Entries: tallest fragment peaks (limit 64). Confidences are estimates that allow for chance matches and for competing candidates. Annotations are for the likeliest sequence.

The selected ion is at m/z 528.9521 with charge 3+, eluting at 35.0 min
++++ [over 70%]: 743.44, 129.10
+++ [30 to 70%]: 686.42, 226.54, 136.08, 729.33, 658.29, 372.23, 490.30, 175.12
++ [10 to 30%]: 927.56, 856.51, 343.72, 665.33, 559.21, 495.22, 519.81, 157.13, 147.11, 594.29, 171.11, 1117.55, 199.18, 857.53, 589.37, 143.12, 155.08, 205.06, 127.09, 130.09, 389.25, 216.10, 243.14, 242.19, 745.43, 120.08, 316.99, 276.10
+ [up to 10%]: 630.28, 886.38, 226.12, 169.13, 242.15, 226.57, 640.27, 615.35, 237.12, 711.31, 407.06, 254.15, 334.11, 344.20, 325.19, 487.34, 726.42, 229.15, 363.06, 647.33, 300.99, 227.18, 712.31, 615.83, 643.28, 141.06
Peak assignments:
y1 +K	147.11
y3 +NK	389.25
y4 +T	490.30
y5 +V	589.37
y6 +P	686.42
y6^2	343.72
y7 +G	743.44
y7^2	372.23
y8 +I	856.51
y9 +A	927.56
b2 +M[+15.9949]G	205.06
b3 +E	334.11
b6 +GPA	559.21
b7 +V	658.29
b8 +A	729.33
y1-18	129.10
y1-17	130.09
y7-17	726.42
b2-64	141.06
b6-64	495.22
b7-64	594.29
b7-18	640.27
b8-64	665.33
b8-18	711.31
GP-28 internal	127.09
AV-28 internal	143.12
GP internal	155.08
AV internal	171.11
TN internal	216.10
GPA internal	226.12
AVA internal	242.15
NK internal	243.14
GPV internal	254.15
GPAV internal	325.19
Rank 1: M[+15.9949]GEGPAVAIGPVTNKK, probability 0.99
Chemical formula: C68H117N19O22S; Explained intensity: 66%; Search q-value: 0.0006; From protein: M42 family peptidase (CBS1_04255, A0ABX5QRF8); Residues the ladder does not order: M1-G2, G4-A6, N14-K15

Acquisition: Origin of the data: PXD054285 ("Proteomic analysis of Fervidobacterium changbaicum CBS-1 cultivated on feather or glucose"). Sample source (organism): Fervidobacterium changbaicum. Conditions of this sample: strain: CBS-1; genome: CP026721. Digestion of the proteins employed trypsin. Recorded on Orbitrap Exploris 480.